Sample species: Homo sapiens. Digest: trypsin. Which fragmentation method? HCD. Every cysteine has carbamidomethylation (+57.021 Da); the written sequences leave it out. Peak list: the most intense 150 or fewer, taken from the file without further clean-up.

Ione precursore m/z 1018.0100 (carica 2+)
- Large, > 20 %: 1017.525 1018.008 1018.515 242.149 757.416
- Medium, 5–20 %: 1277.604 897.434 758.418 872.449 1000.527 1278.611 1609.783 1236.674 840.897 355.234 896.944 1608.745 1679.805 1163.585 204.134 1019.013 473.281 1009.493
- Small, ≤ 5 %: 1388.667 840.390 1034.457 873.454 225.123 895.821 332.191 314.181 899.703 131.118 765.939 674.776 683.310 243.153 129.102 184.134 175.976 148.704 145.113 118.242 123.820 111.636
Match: LQIASDENYKDPTNLQGK as its M+1 isotope
Estimated confidence: 0.90
Mods: none
Formula: C87H140N24O32
Explained intensity: 45%
From protein: Spectrin alpha chain, non-erythrocytic 1 (SPTAN1, Q13813)
Neutral mass: 2034.005 Da (M+1 peak)
Order taken from the database: L1-Q2, S5-N8, P12-L15, G17-K18
Peak annotations: 129.10 y1-H2O; 204.13 y2; 225.12 b2-NH3; 242.15 b2; 243.15 b2 isotope; 314.18 y3-H2O; 332.19 y3; 355.23 b3; 757.42 y7; 758.42 y7 isotope; 840.39 y15 2+; 840.90 y15 2+ isotope; 872.45 y8; 873.45 y8 isotope; 896.94 y16 2+; 1000.53 y9; 1034.46 b9; 1163.59 y10; 1277.60 b11; 1278.61 b11 isotope; 1388.67 y12-H2O; 1608.75 y14; 1679.81 y15